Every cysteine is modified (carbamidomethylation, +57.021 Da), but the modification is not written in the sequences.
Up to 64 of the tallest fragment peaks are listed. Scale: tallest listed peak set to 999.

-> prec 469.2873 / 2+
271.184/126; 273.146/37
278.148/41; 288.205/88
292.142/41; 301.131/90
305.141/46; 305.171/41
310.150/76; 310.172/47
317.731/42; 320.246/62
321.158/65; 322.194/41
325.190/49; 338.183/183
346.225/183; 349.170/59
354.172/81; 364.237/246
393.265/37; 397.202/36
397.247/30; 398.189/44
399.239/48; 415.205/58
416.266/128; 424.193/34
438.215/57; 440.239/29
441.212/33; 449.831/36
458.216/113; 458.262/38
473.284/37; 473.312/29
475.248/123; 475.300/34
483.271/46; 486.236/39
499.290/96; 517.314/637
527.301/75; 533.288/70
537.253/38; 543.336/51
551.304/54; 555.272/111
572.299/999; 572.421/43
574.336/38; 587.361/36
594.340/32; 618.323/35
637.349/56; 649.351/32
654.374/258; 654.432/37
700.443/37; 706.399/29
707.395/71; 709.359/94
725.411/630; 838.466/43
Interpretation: VIAHTQIR - 98%
PTMs: none | Formula: C41H72N14O11 | Theoretical neutral mass: 936.5505 Da | Neutral mass: 936.560 Da | Residues the ladder does not order: V1-I2, I7-R8
Labelled peaks: {"288.205": "y2+", "399.239": "y3-NH3+", "416.266": "y3+", "438.215": "AHTQ internal", "517.314": "y4+", "637.349": "y5-NH3+", "654.374": "y5+", "707.395": "y6-H2O+", "725.411": "y6+"}
Another precursor seems to contribute: LLHPHYR (2+), giving y2+ 338.183, b3+ 364.237, y3+ 475.248, y4+ 572.299, y5+ 709.359

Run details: This one is from Hordeum vulgare. The study characterises the proteome of barley mitotic metaphase chromosomes purified by flow cytometric sorting, testing several nuclease-assisted protein extraction and peptide fractionation protocols. Enrichment of chromosomal proteins was assessed against the original root-tip homogenate and the chromosome-depleted fraction. Recorded for this sample: strain: Morex. The digest was prepared with trypsin. The mass spectrometer was maXis.